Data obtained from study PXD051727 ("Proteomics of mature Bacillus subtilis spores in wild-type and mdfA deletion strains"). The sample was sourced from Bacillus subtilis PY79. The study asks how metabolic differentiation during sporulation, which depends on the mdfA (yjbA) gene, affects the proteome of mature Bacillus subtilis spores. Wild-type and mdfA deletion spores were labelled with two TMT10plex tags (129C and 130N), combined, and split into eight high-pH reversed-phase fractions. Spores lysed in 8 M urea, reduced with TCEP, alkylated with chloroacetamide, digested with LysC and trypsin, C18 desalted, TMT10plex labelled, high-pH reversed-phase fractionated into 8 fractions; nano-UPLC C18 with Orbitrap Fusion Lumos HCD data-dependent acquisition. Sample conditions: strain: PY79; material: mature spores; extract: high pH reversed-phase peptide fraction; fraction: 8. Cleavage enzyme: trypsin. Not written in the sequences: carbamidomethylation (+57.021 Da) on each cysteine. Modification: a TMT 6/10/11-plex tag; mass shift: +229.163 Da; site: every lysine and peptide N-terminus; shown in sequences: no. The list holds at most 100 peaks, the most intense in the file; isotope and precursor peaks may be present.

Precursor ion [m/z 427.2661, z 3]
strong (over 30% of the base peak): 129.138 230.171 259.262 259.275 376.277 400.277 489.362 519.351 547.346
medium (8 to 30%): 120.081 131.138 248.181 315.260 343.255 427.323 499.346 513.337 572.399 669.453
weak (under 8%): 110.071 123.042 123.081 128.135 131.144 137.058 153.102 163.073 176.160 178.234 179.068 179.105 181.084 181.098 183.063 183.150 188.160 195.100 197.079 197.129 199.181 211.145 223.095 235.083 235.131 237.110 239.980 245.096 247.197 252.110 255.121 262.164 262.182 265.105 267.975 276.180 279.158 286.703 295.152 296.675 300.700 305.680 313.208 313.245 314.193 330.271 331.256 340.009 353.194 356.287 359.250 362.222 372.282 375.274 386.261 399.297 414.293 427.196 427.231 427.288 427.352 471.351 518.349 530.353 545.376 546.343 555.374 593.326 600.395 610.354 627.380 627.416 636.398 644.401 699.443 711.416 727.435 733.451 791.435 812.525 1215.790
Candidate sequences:
  LGFPM[+15.9949]LK | secure
Modifications: oxidation on M5 | Calculated mass: 1278.7776 Da | Mass error: -0.9 ppm | Intensity explained: 61% | Backbone bonds with an ion: 6 of 6 | From protein: Glycine--tRNA ligase alpha subunit (glyQ, P54380) | Measured neutral mass: 1278.776 Da | Stretches of unproven order: none
Assignments:
m/z 120.081: immonium F
m/z 128.135: tag reporter
m/z 129.138: tag reporter
m/z 131.138: tag reporter
m/z 131.144: tag reporter
m/z 230.171: whole tag
m/z 245.096: internal-PM[+15.9949]
m/z 315.260: a1
m/z 343.255: b1
m/z 359.250: y1-NH3
m/z 372.282: a2
m/z 376.277: y1
m/z 400.277: b2
m/z 471.351: y2-H2O
m/z 489.362: y2
m/z 519.351: a3
m/z 547.346: b3
m/z 572.399: y3-CH4SO
m/z 636.398: y3
m/z 644.401: b4
m/z 669.453: y4-CH4SO
m/z 727.435: b5-CH4SO
m/z 733.451: y4
m/z 791.435: b5